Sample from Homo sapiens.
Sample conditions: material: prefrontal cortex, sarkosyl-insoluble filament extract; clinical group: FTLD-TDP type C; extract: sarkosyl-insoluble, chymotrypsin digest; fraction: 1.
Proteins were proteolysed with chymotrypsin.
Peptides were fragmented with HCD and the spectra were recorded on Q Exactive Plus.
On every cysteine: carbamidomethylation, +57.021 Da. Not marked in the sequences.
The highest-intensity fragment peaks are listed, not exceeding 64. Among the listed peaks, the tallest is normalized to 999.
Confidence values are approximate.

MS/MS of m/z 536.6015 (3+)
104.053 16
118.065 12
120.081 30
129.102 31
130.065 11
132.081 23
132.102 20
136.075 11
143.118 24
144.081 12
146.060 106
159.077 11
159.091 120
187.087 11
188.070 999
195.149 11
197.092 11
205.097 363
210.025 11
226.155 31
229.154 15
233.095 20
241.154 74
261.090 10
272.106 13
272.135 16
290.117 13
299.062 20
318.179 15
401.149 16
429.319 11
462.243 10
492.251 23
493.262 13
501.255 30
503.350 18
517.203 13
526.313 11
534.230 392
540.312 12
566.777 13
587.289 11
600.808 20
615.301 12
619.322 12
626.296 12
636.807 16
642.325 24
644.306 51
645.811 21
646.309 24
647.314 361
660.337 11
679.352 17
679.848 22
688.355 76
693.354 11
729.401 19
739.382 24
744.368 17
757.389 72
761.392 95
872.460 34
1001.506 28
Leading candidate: RN[Deamidated]FDIPKEMTGIW [99%]
Mods: deamidation on N2 | Calculated mass: 1606.7814 Da | Source protein: Chloride intracellular channel protein 4 (CLIC4, Q9Y696) | Protein's organism: Homo sapiens | Precursor neutral mass: 1606.783 Da | Order taken from the database: R1-N2, F3-D4, T10-G11
Ion assignments: 534.230 (b4), 205.097 (y1), 647.314 (b5), 159.091 (immonium W), 644.306 (int. PKEMTG), 872.460 (b7), 226.155 (int. PK), 120.081 (immonium F), 501.255 (b8++), 1001.506 (b8), 646.309 (b11++ isotope), 492.251 (b8-H2O++), 645.811 (b11++), 233.095 (int. MT), 744.368 (b6), 104.053 (immonium M), 272.135 (b2), 636.807 (b11-H2O++), 318.179 (y2), 272.106 (int. MTG-H2O), 290.117 (int. MTG), 566.777 (b9++), 517.203 (b4-NH3), 619.322 (a5), 187.087 (y1-H2O), 159.077 (int. TG), 587.289 (int. PKEMT), 693.354 (b12-H2O++), 261.090 (int. EM)